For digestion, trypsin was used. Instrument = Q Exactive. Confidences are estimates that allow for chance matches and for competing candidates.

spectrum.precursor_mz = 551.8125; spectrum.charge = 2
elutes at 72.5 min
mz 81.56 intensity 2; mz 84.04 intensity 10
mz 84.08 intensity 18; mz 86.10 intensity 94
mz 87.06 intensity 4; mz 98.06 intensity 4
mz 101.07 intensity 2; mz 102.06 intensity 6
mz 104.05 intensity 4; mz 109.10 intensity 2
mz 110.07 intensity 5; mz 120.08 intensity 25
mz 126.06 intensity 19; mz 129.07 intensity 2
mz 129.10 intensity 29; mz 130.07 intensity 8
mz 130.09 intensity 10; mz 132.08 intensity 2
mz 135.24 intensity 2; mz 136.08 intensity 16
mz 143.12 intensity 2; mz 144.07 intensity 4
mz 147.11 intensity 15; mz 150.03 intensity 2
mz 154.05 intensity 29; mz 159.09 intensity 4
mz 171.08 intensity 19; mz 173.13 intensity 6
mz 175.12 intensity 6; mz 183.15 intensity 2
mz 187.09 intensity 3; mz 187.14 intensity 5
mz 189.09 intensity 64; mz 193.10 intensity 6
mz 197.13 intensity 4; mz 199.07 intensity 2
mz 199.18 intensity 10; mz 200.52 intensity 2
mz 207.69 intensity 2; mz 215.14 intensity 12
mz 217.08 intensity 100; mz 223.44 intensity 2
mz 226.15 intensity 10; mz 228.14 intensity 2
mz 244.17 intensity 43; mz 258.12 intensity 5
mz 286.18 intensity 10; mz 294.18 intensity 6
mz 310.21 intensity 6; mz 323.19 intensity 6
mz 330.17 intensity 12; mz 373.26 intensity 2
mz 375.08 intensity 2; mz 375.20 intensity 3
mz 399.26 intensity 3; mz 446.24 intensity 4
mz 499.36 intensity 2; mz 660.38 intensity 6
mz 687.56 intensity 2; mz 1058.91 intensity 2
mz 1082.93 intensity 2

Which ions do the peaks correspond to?
147.11 y1; 244.17 y2; 375.20 y3; 446.24 y4; 660.38 y6; 217.08 b2; 330.17 b3; 129.10 y1-H2O; 130.09 y1-NH3; 226.15 y2-H2O; 199.07 b2-H2O; 189.09 a2; 187.14 internal LT-CO; 197.13 internal LT-H2O; 215.14 internal LT; 286.18 internal TIA; 399.26 internal LTIA; 84.04 immonium E-H2O; 84.08 immonium K-NH3; 86.10 immonium L/I; 102.06 immonium E; 104.05 immonium M

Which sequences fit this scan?
SELLTIAMPK (confidence 0.99)

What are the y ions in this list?
y1, y2, y3, y4 and y6.